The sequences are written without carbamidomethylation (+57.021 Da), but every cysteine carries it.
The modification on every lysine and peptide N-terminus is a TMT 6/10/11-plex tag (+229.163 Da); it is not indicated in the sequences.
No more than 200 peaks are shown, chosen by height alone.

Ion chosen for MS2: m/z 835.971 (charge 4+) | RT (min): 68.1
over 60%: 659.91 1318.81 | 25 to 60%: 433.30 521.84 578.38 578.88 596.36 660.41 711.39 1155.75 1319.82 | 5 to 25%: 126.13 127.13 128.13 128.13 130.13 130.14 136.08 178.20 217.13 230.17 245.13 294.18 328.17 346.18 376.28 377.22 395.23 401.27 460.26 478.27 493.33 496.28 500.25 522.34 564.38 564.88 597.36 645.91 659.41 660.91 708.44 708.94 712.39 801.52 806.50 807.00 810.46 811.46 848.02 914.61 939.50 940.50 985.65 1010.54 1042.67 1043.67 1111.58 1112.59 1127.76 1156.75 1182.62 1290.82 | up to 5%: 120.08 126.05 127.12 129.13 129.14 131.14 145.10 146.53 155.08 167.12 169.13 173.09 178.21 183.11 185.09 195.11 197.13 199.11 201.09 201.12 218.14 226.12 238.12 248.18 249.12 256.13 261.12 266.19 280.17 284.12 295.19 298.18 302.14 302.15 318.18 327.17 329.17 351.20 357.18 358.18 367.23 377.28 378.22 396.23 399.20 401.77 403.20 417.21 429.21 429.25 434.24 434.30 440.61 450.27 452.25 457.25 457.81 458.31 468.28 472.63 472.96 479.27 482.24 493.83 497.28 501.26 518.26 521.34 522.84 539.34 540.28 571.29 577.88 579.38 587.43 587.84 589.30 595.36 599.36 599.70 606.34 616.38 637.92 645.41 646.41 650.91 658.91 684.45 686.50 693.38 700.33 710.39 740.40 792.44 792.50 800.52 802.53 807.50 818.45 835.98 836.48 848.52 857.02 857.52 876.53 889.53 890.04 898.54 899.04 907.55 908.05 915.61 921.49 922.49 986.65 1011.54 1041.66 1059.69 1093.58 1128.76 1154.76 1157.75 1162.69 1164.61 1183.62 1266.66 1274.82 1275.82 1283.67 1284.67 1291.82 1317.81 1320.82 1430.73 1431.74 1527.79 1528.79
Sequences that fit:
* KVDIAGIYPPVTTPFTATAEVDYGK | 99%
Calculated mass: 3339.8575 Da
Share of listed intensity explained: 84%
Bonds covered: 23 of 24
Residues the ladder does not order: P10-V11
Peak assignments:
y1 376.28
y2 433.30
y3 596.36
y4 711.39
y5 810.46
y6 939.50
y7 1010.54
y8 1111.58
y9 1182.62
y10 1283.67
y11 1430.73
y12 1527.79
y18^2 1093.58
b1 587.43
b2 686.50
b3 801.52
b3^2 401.27
b4 914.61
b4^2 457.81
b5 985.65
b5^2 493.33
b6 1042.67
b6^2 521.84
b7 1155.75
b7^2 578.38
b8 1318.81
b8^2 659.91
b9^2 708.44
b11^2 806.50
b12^2 857.02
b13^2 907.55
y4-18 693.38
y5-18 792.44
y6-18 921.49
y9-18 1164.61
b8-18^2 650.91
b12-18^2 848.02
b13-18^2 898.54
a7 1127.76
a8 1290.82
internal TA-28 145.10
internal TA-18 155.08
internal PP-28 167.12
internal PV-28 169.13
internal TA 173.09
internal VT-18 183.11
internal PP 195.11
internal PV 197.13
internal TP 199.11
internal AE 201.09
internal VT 201.12
internal PF-28 217.13
internal PF 245.13
internal FT 249.12
internal YP 261.12
internal PVT-18 280.17
internal TAE-18 284.12
internal PPV 294.18
internal PVT 298.18
internal TAE 302.14
internal TPF-18 328.17
internal TPF 346.18
internal YPP 358.18
internal PPVT 395.23
internal PFTA 417.21
internal YPPV 457.25
internal PPVTT 496.28
internal PFTAT 518.26
internal PFTATA 589.30
Imm-F 120.08
Imm-Y 136.08
intact tag 230.17
reporter ion 126.13
reporter ion 127.12
reporter ion 127.13
reporter ion 128.13
reporter ion 128.13
reporter ion 129.13
reporter ion 129.14
reporter ion 130.13
reporter ion 130.14
reporter ion 131.14
internal PF-28 13C 218.14
internal PPV 13C 295.19
internal TPF-18 13C 329.17
y1 13C 377.28
internal PPVT 13C 396.23
b3^2 13C 401.77
y2 13C 434.30
b4^2 13C 458.31
b5^2 13C 493.83
internal PPVTT 13C 497.28
b6^2 13C 522.34
b6^2 13C2 522.84
b7^2 13C 578.88
b7^2 13C2 579.38
y3 13C 597.36
b8^2 13C 660.41
b8^2 13C2 660.91
b9^2 13C 708.94
y4 13C 712.39
b3 13C 802.53
b11^2 13C 807.00
b11^2 13C2 807.50
y5 13C 811.46
b12-18^2 13C 848.52
b12^2 13C 857.52
b13-18^2 13C 899.04
b13^2 13C 908.05
b4 13C 915.61
y6-18 13C 922.49
y6 13C 940.50
b5 13C 986.65
y7 13C 1011.54
b6 13C 1043.67
y8 13C 1112.59
a7 13C 1128.76
b7 13C 1156.75
b7 13C2 1157.75
y9 13C 1183.62
y10 13C 1284.67
a8 13C 1291.82
b8 13C 1319.82
b8 13C2 1320.82
y11 13C 1431.74
y12 13C 1528.79

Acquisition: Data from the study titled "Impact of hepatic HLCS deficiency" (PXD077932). The sample is from Mus musculus. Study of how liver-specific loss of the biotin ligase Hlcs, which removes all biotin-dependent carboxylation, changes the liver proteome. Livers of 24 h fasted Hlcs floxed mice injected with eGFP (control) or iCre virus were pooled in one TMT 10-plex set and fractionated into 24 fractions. Experimental condition: run type: fraction series; material: liver; genotype: Hlcs floxed; time: 24 h fasted; tmt mix: eGFP-injected control and iCre-injected Hlcs liver knockout; fraction: 11. Enzyme used for proteolysis: trypsin. Instrument used: Orbitrap Fusion Lumos. Fragmentation used: HCD.